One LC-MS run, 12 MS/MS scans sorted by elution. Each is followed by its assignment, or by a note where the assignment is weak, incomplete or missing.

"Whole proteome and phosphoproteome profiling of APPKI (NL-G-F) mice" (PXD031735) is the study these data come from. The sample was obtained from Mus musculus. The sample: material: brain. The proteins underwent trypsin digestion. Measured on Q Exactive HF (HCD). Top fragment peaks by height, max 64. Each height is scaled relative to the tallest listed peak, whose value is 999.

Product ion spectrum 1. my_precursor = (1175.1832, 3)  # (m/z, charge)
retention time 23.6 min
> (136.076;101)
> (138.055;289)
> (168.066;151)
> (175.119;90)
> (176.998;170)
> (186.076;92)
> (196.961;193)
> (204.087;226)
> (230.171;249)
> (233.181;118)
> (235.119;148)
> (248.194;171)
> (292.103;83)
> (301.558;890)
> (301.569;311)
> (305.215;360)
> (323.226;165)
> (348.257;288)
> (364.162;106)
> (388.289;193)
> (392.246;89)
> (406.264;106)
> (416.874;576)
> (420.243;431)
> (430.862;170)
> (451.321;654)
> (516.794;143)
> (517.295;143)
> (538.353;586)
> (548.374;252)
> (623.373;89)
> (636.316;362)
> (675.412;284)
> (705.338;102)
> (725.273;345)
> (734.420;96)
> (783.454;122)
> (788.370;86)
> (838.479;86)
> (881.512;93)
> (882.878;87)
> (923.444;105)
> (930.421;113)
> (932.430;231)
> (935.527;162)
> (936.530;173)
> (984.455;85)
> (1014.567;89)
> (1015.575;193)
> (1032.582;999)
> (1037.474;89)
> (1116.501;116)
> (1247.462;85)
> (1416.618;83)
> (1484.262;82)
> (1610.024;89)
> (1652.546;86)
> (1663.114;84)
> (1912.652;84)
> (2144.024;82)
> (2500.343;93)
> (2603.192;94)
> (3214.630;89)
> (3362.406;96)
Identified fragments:
1032.58 → y6
451.32 → y1
538.35 → y2
420.24 → b1
636.32 → b3
305.22 → intact tag
675.41 → y3
1015.58 → y6-H2O 13C
936.53 → y5 13C
935.53 → y5
517.30 → y6^2+ 13C
516.79 → y6^2+
364.16 → int PHE
705.34 → b4-H3PO4
136.08 → Imm-Y
392.25 → a1
1014.57 → y6-H2O
838.48 → y4
Peptide matches: {"(+304.21)-DTDS(+79.97)TGSPDRDGM(+15.99)QPS(+79.97)PHEPPYHSK(+304.21) as its M+1 isotope": "30%", "(+304.21)-DTDSTGS(+79.97)PDRDGM(+15.99)QPS(+79.97)PHEPPYHSK(+304.21) as its M+1 isotope": "15%", "(+304.21)-DTDST(+79.97)GSPDRDGM(+15.99)QPS(+79.97)PHEPPYHSK(+304.21) as its M+1 isotope": "15%", "(+304.21)-DTDS(+79.97)TGS(+79.97)PDRDGM(+15.99)QPSPHEPPYHSK(+304.21) as its M+1 isotope": "15%"}

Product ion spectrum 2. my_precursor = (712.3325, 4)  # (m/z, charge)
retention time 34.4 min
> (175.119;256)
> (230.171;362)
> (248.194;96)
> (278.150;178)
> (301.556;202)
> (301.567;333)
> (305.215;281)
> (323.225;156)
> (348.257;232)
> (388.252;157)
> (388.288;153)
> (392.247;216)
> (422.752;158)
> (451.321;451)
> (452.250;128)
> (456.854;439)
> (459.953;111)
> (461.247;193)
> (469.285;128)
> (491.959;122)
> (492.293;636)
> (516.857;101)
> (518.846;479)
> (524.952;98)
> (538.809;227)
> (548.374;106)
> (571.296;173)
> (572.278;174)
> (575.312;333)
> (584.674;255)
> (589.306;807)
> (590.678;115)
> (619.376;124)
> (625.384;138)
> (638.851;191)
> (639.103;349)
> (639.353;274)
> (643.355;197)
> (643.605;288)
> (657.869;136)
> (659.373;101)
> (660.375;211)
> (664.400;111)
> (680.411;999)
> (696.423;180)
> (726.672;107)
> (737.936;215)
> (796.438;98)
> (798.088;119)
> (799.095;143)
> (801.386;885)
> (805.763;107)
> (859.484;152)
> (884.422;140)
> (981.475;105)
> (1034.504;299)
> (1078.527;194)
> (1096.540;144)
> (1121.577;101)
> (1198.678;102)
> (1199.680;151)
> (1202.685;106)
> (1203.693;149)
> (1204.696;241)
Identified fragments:
801.39 → y8
589.31 → y6
575.31 → b3-H3PO4
305.22 → intact tag
175.12 → y1
392.25 → b1
1078.53 → y11-H3PO4
461.25 → y5
572.28 → y6-NH3
571.30 → y6-H2O
422.75 → b5-H3PO4^2+
981.48 → y10-H3PO4
Peptide matches: {"(+304.21)-SNS(+79.97)LRK(+304.21)ES(+79.97)PPT(+79.97)PDQGAASR": "85%", "(+304.21)-S(+79.97)NSLRK(+304.21)ES(+79.97)PPT(+79.97)PDQGAASR": "10%"}

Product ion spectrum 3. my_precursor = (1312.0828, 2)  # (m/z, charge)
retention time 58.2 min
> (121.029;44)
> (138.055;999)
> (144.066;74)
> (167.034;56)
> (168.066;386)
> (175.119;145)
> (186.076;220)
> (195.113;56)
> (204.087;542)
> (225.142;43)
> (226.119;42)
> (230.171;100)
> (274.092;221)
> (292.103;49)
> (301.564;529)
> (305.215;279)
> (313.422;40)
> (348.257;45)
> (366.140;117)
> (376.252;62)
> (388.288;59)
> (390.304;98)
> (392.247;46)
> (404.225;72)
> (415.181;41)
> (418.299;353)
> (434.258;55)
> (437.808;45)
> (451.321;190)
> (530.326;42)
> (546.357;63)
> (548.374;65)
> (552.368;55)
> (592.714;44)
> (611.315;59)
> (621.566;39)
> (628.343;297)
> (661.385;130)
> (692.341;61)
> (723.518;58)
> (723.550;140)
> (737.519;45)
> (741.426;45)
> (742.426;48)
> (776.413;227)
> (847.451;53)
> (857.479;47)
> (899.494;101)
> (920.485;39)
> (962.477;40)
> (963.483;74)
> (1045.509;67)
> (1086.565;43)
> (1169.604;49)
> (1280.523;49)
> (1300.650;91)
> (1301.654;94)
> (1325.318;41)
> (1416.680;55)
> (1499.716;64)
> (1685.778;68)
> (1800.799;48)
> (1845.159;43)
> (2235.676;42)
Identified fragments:
418.30 → b1
628.34 → y6-CH4SO
305.22 → intact tag
776.41 → b4
175.12 → y1
661.39 → b3
899.49 → y9-CH4SO
390.30 → a1
1301.65 → y13-CH4SO 13C
1300.65 → y13-CH4SO
963.48 → b6 13C
1045.51 → b7-H3PO4
546.36 → b2
692.34 → y6
847.45 → b5
742.43 → y7-CH4SO 13C
741.43 → y7-CH4SO
962.48 → b6
Peptide matches: {"(+304.21)-LQDDADT(+79.97)DNTGESALPTM(+15.99)TAR as its M+1 isotope": "85%", "(+304.21)-LQDDADTDNT(+79.97)GESALPTM(+15.99)TAR as its M+1 isotope": "5%"}

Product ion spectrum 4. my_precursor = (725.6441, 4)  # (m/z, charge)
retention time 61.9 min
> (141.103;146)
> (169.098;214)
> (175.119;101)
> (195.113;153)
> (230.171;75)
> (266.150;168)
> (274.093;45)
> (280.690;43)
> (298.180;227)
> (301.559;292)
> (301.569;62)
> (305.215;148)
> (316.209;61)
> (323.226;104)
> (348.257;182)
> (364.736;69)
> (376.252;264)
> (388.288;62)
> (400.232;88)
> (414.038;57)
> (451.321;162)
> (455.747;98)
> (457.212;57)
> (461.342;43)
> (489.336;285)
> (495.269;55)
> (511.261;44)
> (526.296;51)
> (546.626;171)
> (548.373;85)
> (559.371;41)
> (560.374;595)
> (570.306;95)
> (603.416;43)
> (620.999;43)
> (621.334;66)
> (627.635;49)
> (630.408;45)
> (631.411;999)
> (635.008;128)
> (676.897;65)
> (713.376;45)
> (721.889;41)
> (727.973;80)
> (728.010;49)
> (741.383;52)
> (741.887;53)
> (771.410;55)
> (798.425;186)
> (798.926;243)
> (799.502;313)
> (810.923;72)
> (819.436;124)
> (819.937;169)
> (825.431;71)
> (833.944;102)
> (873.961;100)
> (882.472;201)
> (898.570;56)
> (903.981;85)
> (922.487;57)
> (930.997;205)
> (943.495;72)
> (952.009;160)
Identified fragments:
631.41 → b4
560.37 → b3
799.50 → b6
489.34 → b2
376.25 → b1
169.10 → int AP
348.26 → a1
819.94 → y15-H3PO4^2+ 13C
266.15 → int PPA
952.01 → y18-H3PO4^2+
195.11 → int PP
305.22 → intact tag
141.10 → int AP-CO
819.44 → y15-H3PO4^2+
175.12 → y1
455.75 → y7^2+
400.23 → y3
898.57 → b7
511.26 → y4-H2O
461.34 → a2
603.42 → a4
Peptide matches: {"(+304.21)-ALAAPAVPPAPGPPGPRS(+79.97)PQREPQR as its M+1 isotope": "90%"}

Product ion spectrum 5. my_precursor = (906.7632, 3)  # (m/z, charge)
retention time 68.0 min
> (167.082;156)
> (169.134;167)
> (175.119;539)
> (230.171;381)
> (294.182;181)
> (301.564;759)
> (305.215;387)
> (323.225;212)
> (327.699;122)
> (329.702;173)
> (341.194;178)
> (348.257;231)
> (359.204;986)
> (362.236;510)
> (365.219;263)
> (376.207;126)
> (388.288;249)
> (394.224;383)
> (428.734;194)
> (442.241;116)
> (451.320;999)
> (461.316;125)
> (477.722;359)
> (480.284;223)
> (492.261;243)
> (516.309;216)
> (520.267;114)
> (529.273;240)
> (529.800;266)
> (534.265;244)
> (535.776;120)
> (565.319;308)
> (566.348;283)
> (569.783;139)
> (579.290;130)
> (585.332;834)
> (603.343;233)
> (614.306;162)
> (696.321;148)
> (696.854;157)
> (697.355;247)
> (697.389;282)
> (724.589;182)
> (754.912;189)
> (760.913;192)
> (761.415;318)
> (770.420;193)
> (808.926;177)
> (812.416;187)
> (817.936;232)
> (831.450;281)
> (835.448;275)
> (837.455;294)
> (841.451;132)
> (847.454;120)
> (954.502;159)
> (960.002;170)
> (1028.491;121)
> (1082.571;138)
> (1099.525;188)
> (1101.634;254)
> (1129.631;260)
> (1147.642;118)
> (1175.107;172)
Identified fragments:
359.20 → y3
585.33 → b4-H2O
175.12 → y1
362.24 → b1
305.22 → intact tag
529.27 → y5-H3PO4
603.34 → b4
516.31 → b3
341.19 → y3-H2O
442.24 → y4-H3PO4
Peptide matches: {"(+304.21)-GPGSPS(+79.97)VDSSSVVTVPRPST(+79.97)PSR as its M+1 isotope": "40%", "(+304.21)-GPGS(+79.97)PSVDSSSVVTVPRPST(+79.97)PSR as its M+1 isotope": "15%", "(+304.21)-GPGSPSVDS(+79.97)SSVVTVPRPST(+79.97)PSR as its M+1 isotope": "5%"}

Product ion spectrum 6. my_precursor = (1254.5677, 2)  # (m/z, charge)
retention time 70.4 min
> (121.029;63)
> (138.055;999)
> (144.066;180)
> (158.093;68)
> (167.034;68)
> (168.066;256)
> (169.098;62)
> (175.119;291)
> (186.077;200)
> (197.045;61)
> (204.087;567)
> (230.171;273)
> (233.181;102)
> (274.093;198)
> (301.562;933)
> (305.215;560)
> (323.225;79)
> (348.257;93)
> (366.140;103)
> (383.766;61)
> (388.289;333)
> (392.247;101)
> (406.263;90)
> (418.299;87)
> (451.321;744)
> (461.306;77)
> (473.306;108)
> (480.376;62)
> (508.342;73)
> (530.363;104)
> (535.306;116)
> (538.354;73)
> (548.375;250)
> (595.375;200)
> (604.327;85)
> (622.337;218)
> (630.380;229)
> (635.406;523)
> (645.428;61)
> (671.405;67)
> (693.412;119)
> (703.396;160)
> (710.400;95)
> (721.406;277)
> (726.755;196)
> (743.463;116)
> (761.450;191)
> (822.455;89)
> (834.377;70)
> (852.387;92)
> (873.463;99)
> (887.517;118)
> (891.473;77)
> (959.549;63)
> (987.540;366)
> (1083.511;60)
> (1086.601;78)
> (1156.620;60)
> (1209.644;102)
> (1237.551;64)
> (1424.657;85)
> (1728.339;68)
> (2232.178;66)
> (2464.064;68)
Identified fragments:
451.32 → y1
305.22 → intact tag
635.41 → y3
987.54 → y7-H3PO4
721.41 → b4
622.34 → b3
761.45 → y5-H3PO4
703.40 → b4-H2O
693.41 → a4
535.31 → b2
406.26 → b1
822.46 → b5
604.33 → b3-H2O
891.47 → b6-H3PO4
538.35 → y2
Peptide matches: {"(+304.21)-TESVTS(+79.97)GPLS(+79.97)PEGS(+79.97)PSK(+304.21)": "95%"}

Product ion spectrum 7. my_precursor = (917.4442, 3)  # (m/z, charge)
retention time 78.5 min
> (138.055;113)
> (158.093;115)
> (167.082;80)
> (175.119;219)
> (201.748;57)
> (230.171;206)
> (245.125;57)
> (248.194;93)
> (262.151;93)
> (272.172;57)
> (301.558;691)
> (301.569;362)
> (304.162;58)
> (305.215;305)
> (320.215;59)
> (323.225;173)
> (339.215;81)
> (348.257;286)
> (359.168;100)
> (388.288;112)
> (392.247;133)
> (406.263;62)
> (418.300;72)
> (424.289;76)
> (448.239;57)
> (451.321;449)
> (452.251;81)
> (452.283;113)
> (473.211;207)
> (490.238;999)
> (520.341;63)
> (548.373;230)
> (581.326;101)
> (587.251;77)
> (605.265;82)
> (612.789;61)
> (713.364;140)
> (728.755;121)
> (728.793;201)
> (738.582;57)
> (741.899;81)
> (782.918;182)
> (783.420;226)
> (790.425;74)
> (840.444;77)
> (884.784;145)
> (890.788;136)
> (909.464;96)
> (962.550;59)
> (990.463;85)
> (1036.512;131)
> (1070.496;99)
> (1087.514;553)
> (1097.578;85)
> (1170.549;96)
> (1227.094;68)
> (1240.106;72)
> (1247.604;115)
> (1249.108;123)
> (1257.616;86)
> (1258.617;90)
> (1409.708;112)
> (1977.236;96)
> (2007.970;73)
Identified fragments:
490.24 → y4
1087.51 → y10
305.22 → intact tag
783.42 → b12-H3PO4^2+ 13C
175.12 → y1
473.21 → y4-NH3
782.92 → b12-H3PO4^2+
713.36 → y13-H3PO4^2+
158.09 → y1-NH3
452.28 → b1
581.33 → b2
359.17 → y3-NH3
1070.50 → y10-NH3
1170.55 → y11-H3PO4
909.46 → b6-H2O
262.15 → y2
990.46 → y9
1097.58 → b8
605.27 → y5
587.25 → y5-H2O
840.44 → b5
424.29 → a1
245.13 → y2-NH3
Peptide matches: {"(+304.21)-FEGTTSLGEVRT(+79.97)PGQLSDNNSR as its M+1 isotope": "99%"}

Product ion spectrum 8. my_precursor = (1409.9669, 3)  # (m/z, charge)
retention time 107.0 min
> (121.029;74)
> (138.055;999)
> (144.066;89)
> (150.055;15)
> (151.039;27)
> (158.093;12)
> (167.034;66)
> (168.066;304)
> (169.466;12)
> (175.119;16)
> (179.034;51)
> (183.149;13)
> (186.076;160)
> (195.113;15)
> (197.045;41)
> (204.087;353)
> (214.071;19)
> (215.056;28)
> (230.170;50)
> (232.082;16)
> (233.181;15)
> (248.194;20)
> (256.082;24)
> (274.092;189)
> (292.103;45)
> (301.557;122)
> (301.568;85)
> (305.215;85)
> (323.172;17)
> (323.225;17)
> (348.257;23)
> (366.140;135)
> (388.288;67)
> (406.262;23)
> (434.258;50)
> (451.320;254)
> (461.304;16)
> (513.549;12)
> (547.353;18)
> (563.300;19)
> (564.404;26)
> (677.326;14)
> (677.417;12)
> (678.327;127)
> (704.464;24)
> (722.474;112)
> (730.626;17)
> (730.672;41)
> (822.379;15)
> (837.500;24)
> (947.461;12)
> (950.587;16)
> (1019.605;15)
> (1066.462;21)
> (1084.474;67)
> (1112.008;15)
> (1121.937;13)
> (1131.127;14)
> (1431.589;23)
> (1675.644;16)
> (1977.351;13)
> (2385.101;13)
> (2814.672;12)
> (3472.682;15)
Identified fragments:
451.32 → y1
678.33 → b3
722.47 → y4
305.22 → intact tag
1084.47 → b7
434.26 → b1
564.40 → y2
704.46 → y4-H2O
837.50 → y5
406.26 → a1
1431.59 → b10-H3PO4
1066.46 → b7-H2O
563.30 → b2
950.59 → y6
1675.64 → b12-H3PO4
1019.61 → y7-H3PO4
822.38 → b5
Peptide matches: {"(+304.21)-EEDGSFDYS(+79.97)DEDNK(+304.21)PLQGS(+79.97)QTS(+79.97)LDGTIK(+304.21)": "40%", "(+304.21)-EEDGSFDYS(+79.97)DEDNK(+304.21)PLQGSQT(+79.97)S(+79.97)LDGTIK(+304.21)": "25%", "(+304.21)-EEDGSFDYS(+79.97)DEDNK(+304.21)PLQGS(+79.97)QT(+79.97)SLDGTIK(+304.21)": "10%", "(+304.21)-EEDGSFDYSDEDNK(+304.21)PLQGS(+79.97)QT(+79.97)S(+79.97)LDGTIK(+304.21)": "10%"}

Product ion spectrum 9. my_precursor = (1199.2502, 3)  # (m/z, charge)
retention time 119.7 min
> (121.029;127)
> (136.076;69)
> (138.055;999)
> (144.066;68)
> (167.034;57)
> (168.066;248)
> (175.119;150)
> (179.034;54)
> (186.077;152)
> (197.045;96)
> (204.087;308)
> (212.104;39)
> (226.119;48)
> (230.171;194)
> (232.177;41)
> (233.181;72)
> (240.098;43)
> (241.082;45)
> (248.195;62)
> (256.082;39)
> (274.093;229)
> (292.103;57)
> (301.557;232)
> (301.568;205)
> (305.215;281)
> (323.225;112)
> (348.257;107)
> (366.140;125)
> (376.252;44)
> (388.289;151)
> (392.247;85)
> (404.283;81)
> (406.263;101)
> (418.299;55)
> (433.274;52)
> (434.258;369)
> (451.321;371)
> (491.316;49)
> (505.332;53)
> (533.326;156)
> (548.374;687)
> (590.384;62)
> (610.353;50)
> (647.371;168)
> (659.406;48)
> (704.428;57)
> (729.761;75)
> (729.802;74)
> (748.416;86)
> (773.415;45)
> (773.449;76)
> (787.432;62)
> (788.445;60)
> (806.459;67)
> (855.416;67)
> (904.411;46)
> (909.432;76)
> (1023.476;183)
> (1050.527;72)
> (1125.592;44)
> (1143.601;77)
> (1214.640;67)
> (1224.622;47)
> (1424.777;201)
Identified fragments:
548.37 → y2
451.32 → y1
434.26 → b1
305.22 → intact tag
1023.48 → b6
647.37 → b3
533.33 → b2
406.26 → a1
748.42 → b4
909.43 → b5
1050.53 → y6
806.46 → y4
788.45 → y4-H2O
505.33 → a2
659.41 → y3-H2O
Peptide matches: {"[+304.2071]-EVNTC[+58.0055]NPS[+79.9663]TITGTLSRLSLDEDEEPK[+304.2071] as its M+1 isotope": "25%", "[+304.2071]-EVNTC[+58.0055]NPST[+79.9663]ITGTLSRLSLDEDEEPK[+304.2071] as its M+1 isotope": "15%", "[+304.2071]-EVNTC[+58.0055]NPSTITGTLSRLS[+79.9663]LDEDEEPK[+304.2071] as its M+1 isotope": "15%", "[+304.2071]-EVNTC[+58.0055]NPSTITGTLS[+79.9663]RLSLDEDEEPK[+304.2071] as its M+1 isotope": "15%"}

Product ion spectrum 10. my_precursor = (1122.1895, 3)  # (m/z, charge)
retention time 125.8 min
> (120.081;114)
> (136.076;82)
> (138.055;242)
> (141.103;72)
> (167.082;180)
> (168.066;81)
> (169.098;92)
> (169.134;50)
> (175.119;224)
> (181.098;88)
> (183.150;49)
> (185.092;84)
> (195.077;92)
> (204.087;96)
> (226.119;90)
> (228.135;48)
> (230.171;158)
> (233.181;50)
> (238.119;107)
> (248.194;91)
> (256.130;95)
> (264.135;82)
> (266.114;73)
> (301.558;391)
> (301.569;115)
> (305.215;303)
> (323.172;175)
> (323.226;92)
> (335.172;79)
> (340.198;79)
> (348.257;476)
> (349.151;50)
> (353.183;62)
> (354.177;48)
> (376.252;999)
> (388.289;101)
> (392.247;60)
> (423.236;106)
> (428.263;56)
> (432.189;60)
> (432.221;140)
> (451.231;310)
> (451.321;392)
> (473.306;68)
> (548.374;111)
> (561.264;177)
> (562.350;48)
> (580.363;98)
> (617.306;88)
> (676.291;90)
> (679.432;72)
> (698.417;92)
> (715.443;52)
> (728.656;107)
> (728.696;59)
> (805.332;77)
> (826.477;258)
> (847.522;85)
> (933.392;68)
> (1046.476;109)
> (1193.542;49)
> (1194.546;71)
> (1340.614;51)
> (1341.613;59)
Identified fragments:
376.25 → b1
348.26 → a1
451.23 → int PPQQ
305.22 → intact tag
826.48 → b5
175.12 → y1
561.26 → y5
323.17 → int PPQ
432.22 → y4
120.08 → Imm-F
1046.48 → y9
238.12 → int PSA-H2O
256.13 → int PSA
698.42 → b4
676.29 → y6
805.33 → y7
1194.55 → y10 13C
933.39 → y8
473.31 → b2
1341.61 → y11 13C
1340.61 → y11
1193.54 → y10
354.18 → int PQQ
Peptide matches: {"(+304.21)-APPQQPS(+79.97)PATT(+79.97)PSAVQFFLQEDEGAER as its M+2 isotope": "60%", "(+304.21)-APPQQPS(+79.97)PATTPS(+79.97)AVQFFLQEDEGAER as its M+2 isotope": "15%", "(+304.21)-APPQQPS(+79.97)PAT(+79.97)TPSAVQFFLQEDEGAER as its M+2 isotope": "15%"}

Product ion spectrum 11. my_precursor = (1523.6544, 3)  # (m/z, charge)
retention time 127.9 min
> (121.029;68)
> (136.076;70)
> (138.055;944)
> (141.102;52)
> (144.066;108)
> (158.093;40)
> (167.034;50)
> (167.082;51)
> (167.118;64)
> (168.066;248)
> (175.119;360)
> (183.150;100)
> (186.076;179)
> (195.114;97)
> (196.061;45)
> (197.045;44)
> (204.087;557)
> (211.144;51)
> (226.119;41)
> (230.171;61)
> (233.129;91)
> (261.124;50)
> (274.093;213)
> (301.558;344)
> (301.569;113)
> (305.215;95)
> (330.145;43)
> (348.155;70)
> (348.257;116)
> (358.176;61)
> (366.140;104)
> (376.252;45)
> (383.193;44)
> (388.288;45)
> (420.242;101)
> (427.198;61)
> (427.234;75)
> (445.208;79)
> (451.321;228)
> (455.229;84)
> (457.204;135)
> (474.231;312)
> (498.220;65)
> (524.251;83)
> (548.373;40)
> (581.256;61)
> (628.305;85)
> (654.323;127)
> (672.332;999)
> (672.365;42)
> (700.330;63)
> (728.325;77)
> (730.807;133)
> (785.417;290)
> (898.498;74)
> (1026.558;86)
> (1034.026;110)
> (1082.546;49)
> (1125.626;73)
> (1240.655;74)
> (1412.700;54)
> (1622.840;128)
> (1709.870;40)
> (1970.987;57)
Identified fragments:
672.33 → y6
175.12 → y1
474.23 → y4
785.42 → y7
457.20 → y4-NH3
1622.84 → y15
654.32 → y6-H2O
1034.03 → y19^2+
420.24 → b1
305.22 → intact tag
1026.56 → y9
455.23 → int PPPY
445.21 → int PPYS
728.33 → b3
1240.66 → y11
898.50 → y8
1125.63 → y10
348.16 → int PYS
136.08 → Imm-Y
498.22 → int PIGDD
700.33 → a3
581.26 → b2
358.18 → int PPY
1412.70 → y13
1082.55 → y20^2+
383.19 → int PIGD
330.15 → int PYS-H2O
158.09 → y1-NH3
1709.87 → y16
Peptide matches: {"[+304.2071]-DC[+58.0055]FPY[+79.9663]NN[+0.9840]YPDSDDDTEAPPPYSPIGDDVQLLPTPSDR": "40%", "[+304.2071]-DC[+58.0055]FPY[+79.9663]N[+0.9840]NYPDSDDDTEAPPPYSPIGDDVQLLPTPSDR": "30%", "[+304.2071]-DC[+58.0055]FPY[+79.9663]NNYPDSDDDTEAPPPYSPIGDDVQLLPTPSDR as its M+1 isotope": "10%", "[+304.2071]-DC[+58.0055]FPYNNY[+79.9663]PDSDDDTEAPPPYSPIGDDVQLLPTPSDR as its M+1 isotope": "5%"}

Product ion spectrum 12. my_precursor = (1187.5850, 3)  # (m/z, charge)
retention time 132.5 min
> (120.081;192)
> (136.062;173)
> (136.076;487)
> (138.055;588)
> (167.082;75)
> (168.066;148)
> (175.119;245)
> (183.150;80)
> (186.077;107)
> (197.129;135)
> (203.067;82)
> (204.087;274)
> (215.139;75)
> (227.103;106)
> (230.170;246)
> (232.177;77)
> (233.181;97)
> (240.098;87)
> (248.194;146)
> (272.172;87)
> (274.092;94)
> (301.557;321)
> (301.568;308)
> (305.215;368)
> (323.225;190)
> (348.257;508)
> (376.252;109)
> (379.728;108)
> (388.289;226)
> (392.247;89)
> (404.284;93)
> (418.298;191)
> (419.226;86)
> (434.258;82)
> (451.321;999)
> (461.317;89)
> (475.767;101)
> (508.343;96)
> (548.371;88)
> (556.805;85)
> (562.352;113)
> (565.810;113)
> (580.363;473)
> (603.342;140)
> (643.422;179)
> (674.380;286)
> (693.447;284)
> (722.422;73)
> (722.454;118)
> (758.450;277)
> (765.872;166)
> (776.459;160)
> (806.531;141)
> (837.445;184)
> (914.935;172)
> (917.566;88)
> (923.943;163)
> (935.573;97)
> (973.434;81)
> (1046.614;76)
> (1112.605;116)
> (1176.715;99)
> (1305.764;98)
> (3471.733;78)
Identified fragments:
451.32 → y1
580.36 → y2
305.22 → intact tag
693.45 → y3
758.45 → b4-H2O
643.42 → b3-H2O
776.46 → b4
806.53 → y4
562.35 → y2-H2O
565.81 → b8-H3PO4^2+
379.73 → b4-H2O^2+
1176.72 → y7
1305.76 → y8
935.57 → y5
461.32 → b1
917.57 → y5-H2O
1046.61 → y6-NH3
Peptide matches: {"(+304.21)-RLSN(+0.98)GS(+79.97)IDSTDDT(+79.97)SQIVELQELLEK(+304.21) as its M+1 isotope": "90%"}